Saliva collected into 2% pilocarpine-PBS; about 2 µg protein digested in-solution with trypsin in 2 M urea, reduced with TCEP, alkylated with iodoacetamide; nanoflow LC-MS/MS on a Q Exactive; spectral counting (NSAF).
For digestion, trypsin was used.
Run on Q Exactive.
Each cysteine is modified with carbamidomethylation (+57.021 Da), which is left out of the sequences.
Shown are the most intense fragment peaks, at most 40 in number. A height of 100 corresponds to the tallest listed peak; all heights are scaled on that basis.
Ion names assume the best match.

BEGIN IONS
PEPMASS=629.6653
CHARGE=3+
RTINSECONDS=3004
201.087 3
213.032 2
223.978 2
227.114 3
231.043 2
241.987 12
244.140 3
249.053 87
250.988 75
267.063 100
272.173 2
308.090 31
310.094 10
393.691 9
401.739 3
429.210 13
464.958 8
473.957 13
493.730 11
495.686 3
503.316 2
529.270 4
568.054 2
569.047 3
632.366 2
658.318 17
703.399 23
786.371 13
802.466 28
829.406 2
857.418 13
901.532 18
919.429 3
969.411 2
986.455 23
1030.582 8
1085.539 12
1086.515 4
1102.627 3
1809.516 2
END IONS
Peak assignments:
* 503.316 = y4
* 632.366 = y5
* 703.399 = y6
* 802.466 = y7
* 401.739 = y7^2+
* 901.532 = y8
* 1030.582 = y9
* 244.140 = b2
* 529.270 = b5
* 658.318 = b6
* 786.371 = b7
* 393.691 = b7^2+
* 857.418 = b8
* 429.210 = b8^2+
* 986.455 = b9
* 493.730 = b9^2+
* 1085.539 = b10
* 227.114 = b2-17
* 969.411 = b9-17
Top hit: SRPSTEQAEVVAEEVKK
Certainty: confident
Modified residues: none
Elemental formula: C79H135N23O30
Theoretical neutral mass: 1885.9745 Da
Intensity explained: 36%
Protein's organism: Ixodes scapularis
Precursor neutral mass: 1885.974 Da
Residues the ladder does not order: S1-R2, P3-T5, E14-K17